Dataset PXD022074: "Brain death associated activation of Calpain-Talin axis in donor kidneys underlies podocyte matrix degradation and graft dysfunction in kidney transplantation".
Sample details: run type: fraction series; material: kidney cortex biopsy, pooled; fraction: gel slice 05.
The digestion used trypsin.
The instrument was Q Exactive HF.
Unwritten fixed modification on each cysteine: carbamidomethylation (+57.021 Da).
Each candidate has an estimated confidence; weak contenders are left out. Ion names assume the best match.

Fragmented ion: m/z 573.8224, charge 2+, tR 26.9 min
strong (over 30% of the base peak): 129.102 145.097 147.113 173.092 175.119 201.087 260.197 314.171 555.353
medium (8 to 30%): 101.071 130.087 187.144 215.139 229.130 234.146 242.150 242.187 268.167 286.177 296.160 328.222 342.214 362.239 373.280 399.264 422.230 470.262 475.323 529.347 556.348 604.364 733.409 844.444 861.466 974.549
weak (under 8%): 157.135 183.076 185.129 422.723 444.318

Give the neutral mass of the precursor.
The value is 1145.630 Da, the product of (m/z − 1.00728) and 2.

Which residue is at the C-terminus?
K = lysine.

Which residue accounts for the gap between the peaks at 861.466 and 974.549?
They sit 113.083 apart, and that matches leucine or isoleucine (L/I) (residue mass 113.084).

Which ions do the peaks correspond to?
imm. Q 101.071; y1-H2O 129.102; y1-NH3 130.087; a2 145.097; y1 147.113; b2 173.092; y2 234.146; b3-H2O 268.167; b3 286.177; y3 362.239; y7-H2O++ 422.230; y7-NH3++ 422.723; y4 475.323; y5 604.364; y6 733.409; y7-NH3 844.444; y7 861.466; y8 974.549

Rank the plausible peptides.
TALQEEIKSK
Probability correct: 99%

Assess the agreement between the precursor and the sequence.
The calculated m/z is 573.8219, so the error is +0.9 ppm.

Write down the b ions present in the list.
b2 and b3.

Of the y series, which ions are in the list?
y1, y2, y3, y4, y5, y6, y7 and y8.